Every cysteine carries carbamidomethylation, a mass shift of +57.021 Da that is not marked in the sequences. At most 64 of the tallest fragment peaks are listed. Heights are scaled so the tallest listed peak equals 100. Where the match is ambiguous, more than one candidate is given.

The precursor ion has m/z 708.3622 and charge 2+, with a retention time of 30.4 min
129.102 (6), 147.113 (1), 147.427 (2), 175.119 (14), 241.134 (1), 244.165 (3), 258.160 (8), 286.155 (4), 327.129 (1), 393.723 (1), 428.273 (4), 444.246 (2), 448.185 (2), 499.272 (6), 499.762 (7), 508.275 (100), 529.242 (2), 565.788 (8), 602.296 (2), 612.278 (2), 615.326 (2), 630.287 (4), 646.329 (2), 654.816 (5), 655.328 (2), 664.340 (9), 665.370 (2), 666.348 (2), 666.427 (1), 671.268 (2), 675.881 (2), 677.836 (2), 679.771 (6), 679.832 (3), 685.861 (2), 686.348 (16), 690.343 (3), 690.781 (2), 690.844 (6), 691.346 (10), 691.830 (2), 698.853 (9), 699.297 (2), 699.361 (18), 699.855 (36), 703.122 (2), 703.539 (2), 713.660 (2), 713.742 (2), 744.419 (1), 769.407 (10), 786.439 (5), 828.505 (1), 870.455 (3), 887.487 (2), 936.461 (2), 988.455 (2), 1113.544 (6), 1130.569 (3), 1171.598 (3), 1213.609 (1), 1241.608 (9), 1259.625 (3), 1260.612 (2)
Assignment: WVDQTPFNPRR (firm, 99%)
Elemental formula: C64H94N20O17
Theoretical neutral mass: 1414.7106 Da
Mass error: -0.5 ppm
Bond coverage: 7 of 10
Stretches of unproven order: P6-N8, P9-R10
Fragment matches:
129.102 6 none
147.113 1 none
147.427 2 none
175.119 14 y(1)
241.134 1 none
244.165 3 none
258.160 8 a(2)
286.155 4 b(2)
327.129 1 none
393.723 1 y(6)++
428.273 4 y(3)
444.246 2 y(7)++
448.185 2 none
499.272 6 y(8)-H2O++
499.762 7 y(8)-NH3++
508.275 100 y(8)++
529.242 2 b(4)
565.788 8 y(9)++
602.296 2 a(5)
612.278 2 b(5)-H2O
615.326 2 y(10)++
630.287 4 b(5)
646.329 2 none
654.816 5 none
655.328 2 none
664.340 9 none
665.370 2 none
666.348 2 none
666.427 1 none
671.268 2 none
675.881 2 none
677.836 2 none
679.771 6 none
679.832 3 none
685.861 2 none
686.348 16 none
690.343 3 none
690.781 2 none
690.844 6 none
691.346 10 none
691.830 2 none
698.853 9 none
699.297 2 none
699.361 18 prec-H2O++
699.855 36 prec-NH3++
703.122 2 none
703.539 2 none
713.660 2 none
713.742 2 none
744.419 1 none
769.407 10 y(6)-NH3
786.439 5 y(6)
828.505 1 none
870.455 3 y(7)-NH3
887.487 2 y(7)
936.461 2 none
988.455 2 b(8)
1113.544 6 y(9)-NH3
1130.569 3 y(9)
1171.598 3 none
1213.609 1 a(10)
1241.608 9 b(10)
1259.625 3 none
1260.612 2 none

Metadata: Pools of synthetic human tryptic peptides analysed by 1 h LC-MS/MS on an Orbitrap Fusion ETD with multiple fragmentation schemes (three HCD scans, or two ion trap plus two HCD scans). Sample conditions: run type: standard. Ion dissociation was performed by HCD. Origin: chemical peptide synthesis.